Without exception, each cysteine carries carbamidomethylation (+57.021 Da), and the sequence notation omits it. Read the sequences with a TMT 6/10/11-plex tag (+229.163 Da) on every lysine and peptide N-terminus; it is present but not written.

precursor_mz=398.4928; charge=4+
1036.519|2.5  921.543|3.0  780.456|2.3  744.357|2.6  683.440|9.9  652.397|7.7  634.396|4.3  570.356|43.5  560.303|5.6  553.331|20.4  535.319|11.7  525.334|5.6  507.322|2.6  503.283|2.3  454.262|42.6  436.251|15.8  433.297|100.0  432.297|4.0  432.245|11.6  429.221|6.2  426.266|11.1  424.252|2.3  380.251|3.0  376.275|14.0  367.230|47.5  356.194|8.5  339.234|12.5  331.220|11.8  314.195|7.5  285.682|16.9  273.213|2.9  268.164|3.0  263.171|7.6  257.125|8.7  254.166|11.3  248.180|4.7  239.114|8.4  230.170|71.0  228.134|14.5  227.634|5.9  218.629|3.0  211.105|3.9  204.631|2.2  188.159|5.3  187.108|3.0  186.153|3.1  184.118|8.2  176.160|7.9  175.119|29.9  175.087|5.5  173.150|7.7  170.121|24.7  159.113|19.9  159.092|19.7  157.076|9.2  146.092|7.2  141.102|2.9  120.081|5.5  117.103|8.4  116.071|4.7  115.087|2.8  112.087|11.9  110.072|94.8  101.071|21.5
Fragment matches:
y1	376.28
y2	433.30
y3	570.36
y3^2+	285.68
y4	683.44
b1	367.23
b1^2+	184.12
b2	454.26
b2^2+	227.63
b3	553.33
b4	652.40
b5	780.46
b2-H2O	436.25
b2-H2O^2+	218.63
b3-H2O	535.32
b3-H2O^2+	268.16
a1	339.23
a2	426.27
a3	525.33
internal SV-CO	159.11
internal SV	187.11
internal VQ	228.13
internal QQ	257.13
internal VQQ	356.19
imm. Q	101.07
imm. H	110.07
whole tag	230.17
Sequence: HSVVQQLHGK - secure, 99%
Monoisotopic mass: 1589.9408 Da | Intensity explained: 70% | Bonds covered: 9 of 9 | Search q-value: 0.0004 | Specificity: one end was not made by the enzyme

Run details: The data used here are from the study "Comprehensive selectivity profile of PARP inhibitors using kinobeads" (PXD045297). Sample source (organism): Homo sapiens. Recorded for this sample: material: lysate mix of HEK293, K-562, HepG2 cells and placenta; method: kinobeads pull-down, TMT labelled. Digestion enzyme: trypsin.